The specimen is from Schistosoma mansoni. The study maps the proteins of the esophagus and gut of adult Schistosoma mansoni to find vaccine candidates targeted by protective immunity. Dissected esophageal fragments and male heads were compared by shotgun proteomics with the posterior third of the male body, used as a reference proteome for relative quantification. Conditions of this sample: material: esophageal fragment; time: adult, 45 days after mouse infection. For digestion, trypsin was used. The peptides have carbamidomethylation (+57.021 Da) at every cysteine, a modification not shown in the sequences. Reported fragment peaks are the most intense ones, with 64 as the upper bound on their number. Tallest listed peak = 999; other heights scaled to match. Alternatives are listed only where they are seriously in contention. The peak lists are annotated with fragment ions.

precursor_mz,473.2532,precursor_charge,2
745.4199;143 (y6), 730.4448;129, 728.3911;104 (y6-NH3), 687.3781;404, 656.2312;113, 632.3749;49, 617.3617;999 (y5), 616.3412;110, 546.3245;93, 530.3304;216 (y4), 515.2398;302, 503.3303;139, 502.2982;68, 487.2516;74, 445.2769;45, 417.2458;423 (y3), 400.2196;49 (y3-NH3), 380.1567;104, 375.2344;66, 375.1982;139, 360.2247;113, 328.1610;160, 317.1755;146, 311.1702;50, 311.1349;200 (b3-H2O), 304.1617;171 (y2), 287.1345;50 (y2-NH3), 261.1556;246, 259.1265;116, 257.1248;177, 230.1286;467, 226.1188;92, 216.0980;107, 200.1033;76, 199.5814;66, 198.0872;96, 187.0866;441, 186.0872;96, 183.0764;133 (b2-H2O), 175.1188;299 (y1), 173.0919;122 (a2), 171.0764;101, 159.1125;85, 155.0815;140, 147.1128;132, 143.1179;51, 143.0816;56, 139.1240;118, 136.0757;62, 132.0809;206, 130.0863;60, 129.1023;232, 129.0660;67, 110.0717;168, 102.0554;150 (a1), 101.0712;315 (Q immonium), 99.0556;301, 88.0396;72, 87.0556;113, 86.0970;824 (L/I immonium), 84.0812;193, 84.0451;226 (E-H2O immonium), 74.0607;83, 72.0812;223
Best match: EAQSIIER
Match confidence: 0.99
Formula: C39H68N12O15; Calculated monoisotopic mass: 944.4927 Da; Precursor mass error: -0.9 ppm; Intensity explained: 40%; Cleavages seen: 6 of 7; Source protein: AP complex subunit beta (A0A3Q0KED0); Location: 266-273; Taxon: Schistosoma mansoni; Observed mass: 944.492 Da